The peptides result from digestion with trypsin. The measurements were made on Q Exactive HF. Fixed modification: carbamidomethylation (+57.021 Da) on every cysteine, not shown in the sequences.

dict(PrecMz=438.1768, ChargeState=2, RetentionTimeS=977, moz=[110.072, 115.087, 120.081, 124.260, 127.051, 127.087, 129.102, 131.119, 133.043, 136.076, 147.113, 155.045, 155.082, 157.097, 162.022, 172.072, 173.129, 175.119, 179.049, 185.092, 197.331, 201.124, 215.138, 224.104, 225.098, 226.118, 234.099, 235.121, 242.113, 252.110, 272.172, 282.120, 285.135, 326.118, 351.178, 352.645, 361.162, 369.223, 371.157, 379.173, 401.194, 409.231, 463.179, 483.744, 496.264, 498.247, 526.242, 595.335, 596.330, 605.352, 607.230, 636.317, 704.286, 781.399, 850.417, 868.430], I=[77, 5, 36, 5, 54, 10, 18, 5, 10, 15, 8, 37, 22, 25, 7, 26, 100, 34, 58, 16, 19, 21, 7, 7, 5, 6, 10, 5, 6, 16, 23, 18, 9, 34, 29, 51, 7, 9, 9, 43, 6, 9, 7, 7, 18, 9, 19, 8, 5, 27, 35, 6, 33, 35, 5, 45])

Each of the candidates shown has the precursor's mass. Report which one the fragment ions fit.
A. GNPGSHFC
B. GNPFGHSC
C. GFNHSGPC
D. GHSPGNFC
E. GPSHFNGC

Select A (GNPGSHFC). Per candidate, the matched b and y ions number 7 for A, 5 for B, 1 for C, 4 for D and 5 for E.

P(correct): 98%
Matched peaks:
imm(H): 110.072
imm(F): 120.081
imm(C(cam)): 133.043
b(2)-NH3+: 155.045
b(2)+: 172.072
y(1)+: 179.049
PGS-H2O internal: 224.104
PGS internal: 242.113
GSH internal: 282.120
y(2)+: 326.118
y(6)++: 352.645
PGSH internal: 379.173
y(3)+: 463.179
PGSHF internal: 526.242
y(5)+: 607.230
y(6)+: 704.286